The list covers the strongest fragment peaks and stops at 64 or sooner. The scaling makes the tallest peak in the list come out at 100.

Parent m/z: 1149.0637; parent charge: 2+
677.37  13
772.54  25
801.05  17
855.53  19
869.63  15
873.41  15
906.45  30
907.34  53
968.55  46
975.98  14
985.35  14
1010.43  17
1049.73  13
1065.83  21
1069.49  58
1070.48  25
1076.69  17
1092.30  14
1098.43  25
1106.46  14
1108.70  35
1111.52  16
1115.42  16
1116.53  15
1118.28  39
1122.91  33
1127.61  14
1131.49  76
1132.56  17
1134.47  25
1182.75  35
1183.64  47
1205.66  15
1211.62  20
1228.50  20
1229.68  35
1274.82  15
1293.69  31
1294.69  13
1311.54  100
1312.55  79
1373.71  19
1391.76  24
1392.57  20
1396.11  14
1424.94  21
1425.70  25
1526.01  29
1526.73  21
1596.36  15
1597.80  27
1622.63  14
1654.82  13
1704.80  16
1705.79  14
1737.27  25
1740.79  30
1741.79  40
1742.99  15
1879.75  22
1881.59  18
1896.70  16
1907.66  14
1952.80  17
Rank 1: DTLAGVSGATIELYETDGSAGAAK [90%]
Modifications: none; Theoretical neutral mass: 2296.1071 Da; Explained intensity: 37%; Backbone bonds with an ion: 7 of 23
Ions assigned:
ion	m/z
y13	1311.54
y13 M+1	1312.55
y11	1069.49
b11-H2O	968.55
y12	1182.75
y10	906.45
y18	1740.79
y15	1526.01
b9	772.54
y11 M+1	1070.48
b14	1391.76
y14	1424.94
b13	1228.50
b14 M+1	1392.57
b14-H2O	1373.71
b10-H2O	855.53
b12	1115.42
b10	873.41

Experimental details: Digestion: trypsin. The mass spectrometer used was LTQ Orbitrap Velos, with CID as the fragmentation method. Fragment tolerance: 0.5 m/z.